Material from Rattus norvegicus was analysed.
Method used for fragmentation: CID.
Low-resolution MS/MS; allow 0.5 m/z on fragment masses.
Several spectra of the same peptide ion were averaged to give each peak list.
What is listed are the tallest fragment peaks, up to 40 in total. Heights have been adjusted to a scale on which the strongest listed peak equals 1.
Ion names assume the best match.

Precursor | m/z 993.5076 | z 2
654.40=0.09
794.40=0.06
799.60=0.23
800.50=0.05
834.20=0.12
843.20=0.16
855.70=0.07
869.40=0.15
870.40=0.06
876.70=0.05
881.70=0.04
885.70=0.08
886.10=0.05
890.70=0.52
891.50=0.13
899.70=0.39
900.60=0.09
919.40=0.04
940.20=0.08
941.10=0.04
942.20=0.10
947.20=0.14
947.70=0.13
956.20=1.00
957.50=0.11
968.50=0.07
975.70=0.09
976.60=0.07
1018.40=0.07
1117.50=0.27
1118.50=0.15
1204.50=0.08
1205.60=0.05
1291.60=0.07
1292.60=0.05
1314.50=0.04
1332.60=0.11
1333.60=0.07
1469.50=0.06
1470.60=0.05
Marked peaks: 654.40 (y_6), 799.60 (b_14++), 869.40 (y_8), 870.40 (y_8 13C), 899.70 (b_16++), 919.40 (b_8), 956.20 (b_17++), 968.50 (y_9), 1018.40 (b_9), 1117.50 (b_10), 1118.50 (b_10 13C), 1204.50 (b_11 or y_11), 1291.60 (y_12), 1292.60 (y_12 13C), 1314.50 (b_12-H2O), 1332.60 (b_12), 1333.60 (b_12 13C)
Call: FESAFLSHVVSQHQSLLG
Assignment confidence: 99%
Other possibilities: -
Formula: C90H136N24O27
Matched intensity: 55%
Cleavages seen: 8 of 17
Protein match: ATP synthase F(1) complex subunit alpha, mitochondrial (Atp5f1a, P15999)
Protein positions: 507-524
Residues whose order the peaks leave open: F1-L6, S7-H8, S11-Q12, H13-Q14, S15-L16